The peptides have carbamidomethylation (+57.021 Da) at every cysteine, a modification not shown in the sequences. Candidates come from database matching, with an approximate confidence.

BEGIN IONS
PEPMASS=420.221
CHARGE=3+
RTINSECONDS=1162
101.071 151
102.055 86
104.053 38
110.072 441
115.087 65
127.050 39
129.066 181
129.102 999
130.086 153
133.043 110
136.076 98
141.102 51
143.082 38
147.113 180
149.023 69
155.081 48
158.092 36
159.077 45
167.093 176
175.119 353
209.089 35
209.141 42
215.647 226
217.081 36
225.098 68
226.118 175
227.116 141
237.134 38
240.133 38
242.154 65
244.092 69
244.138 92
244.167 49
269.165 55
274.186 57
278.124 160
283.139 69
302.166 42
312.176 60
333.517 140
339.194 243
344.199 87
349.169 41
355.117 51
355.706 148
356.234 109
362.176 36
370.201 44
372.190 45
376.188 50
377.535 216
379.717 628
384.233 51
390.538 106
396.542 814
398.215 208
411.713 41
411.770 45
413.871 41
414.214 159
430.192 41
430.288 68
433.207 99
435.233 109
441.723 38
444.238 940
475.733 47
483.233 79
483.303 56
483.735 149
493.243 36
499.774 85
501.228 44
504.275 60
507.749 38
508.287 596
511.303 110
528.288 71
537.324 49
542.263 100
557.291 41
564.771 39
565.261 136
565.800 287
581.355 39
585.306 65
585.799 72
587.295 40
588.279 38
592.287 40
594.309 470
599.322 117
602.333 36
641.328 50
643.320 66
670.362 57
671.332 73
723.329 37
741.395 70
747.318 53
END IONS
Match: AGDKEAAADRVR
Estimated probability: 0.99
Other contenders: n/a
Elemental formula: C50H87N19O19
Monoisotopic mass: 1257.6426 Da
Matched intensity: 53%
Bond coverage: 9 of 11
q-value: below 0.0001
Identified fragments: 175.119 is y1 | 274.186 is y2 | 430.288 is y3 | 215.647 is y3(2+) | 344.199 is y6(2+) | 379.717 is y7(2+) | 444.238 is y8(2+) | 508.287 is y9(2+) | 339.194 is y9(3+) | 565.800 is y10(2+) | 377.535 is y10(3+) | 594.309 is y11(2+) | 396.542 is y11(3+) | 129.066 is b2 | 244.092 is b3 | 372.190 is b4 | 501.228 is b5 | 493.243 is b10(2+) | 158.092 is y1-NH3 | 528.288 is y4-NH3 | 599.322 is y5-NH3 | 670.362 is y6-NH3 | 741.395 is y7-NH3 | 435.233 is y8-H2O(2+) | 499.774 is y9-NH3(2+) | 557.291 is y10-NH3(2+) | 585.306 is y11-H2O(2+) | 585.799 is y11-NH3(2+) | 278.124 is b6-NH3(2+) | 101.071 is a2 | 414.214 is p-H2O(3+) | 115.087 is int(AA-CO) | 143.082 is int(AA) | 430.192 is int(GDKE) | 102.055 is immonium E

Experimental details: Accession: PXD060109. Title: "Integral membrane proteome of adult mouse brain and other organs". Sample organism: Mus musculus. Enzyme used for proteolysis: trypsin.